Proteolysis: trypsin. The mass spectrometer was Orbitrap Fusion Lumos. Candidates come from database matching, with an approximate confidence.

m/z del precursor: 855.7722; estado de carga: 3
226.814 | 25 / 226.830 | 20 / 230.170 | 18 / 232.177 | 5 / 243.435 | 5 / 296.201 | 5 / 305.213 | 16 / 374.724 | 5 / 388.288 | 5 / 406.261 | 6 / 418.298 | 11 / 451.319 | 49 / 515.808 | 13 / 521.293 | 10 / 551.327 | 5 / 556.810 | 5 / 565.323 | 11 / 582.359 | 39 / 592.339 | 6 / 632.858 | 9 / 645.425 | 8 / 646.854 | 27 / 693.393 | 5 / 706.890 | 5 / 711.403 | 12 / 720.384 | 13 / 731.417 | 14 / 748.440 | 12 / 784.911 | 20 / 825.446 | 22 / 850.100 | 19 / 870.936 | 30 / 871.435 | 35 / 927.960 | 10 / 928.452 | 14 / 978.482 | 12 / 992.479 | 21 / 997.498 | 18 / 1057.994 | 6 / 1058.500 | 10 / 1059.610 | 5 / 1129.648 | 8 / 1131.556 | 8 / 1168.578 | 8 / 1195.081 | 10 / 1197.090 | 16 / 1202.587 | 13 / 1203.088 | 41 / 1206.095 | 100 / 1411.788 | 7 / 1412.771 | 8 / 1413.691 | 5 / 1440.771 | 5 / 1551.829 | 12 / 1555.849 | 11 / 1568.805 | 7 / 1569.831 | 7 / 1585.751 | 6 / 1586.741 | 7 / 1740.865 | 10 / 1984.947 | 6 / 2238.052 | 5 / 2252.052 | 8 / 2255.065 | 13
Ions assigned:
* 451.319 = y1 +K(tmtpro)
* 582.359 = y2 +M
* 711.403 = y3 +E
* 825.446 = y4 +N
* 997.498 = y6 +GD
* 406.261 = b1 +(tmtpro)-T
* 592.339 = b2 +W
* 748.440 = b3 +R
* 374.724 = b3++
* 1129.648 = b7
* 565.323 = b7++
* 646.854 = b8++ +Y
* 720.384 = b9++ +F
* 1568.805 = b10 +E
* 784.911 = b10++
* 1740.865 = b12 +GD
* 870.936 = b12++
* 927.960 = b13++ +N
* 992.479 = b14++ +E
* 1057.994 = b15++ +M
* 693.393 = y3-H2O
* 978.482 = y14-H2O++
* 731.417 = b3-NH3
* 521.293 = b6-NH3++
* 556.810 = b7-NH3++
* 850.100 = precursor-NH3+++
* 305.213 = whole tag
* 871.435 = b12++ iso1
* 1058.500 = b15++ iso1
Top hit: (tmtpro)-TWRPNVAYFEGDNEMK(tmtpro)
Reliability: 99%
Runners-up: none found
Formula: C103[13C]14H175N25[15N]4O33S
Precursor mass error: -1.2 ppm
Intensity explained: 50%
Backbone bonds with an ion: 11 of 15
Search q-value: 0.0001
Measured neutral mass: 2564.295 Da
Order taken from the database: P4-A7, G11-D12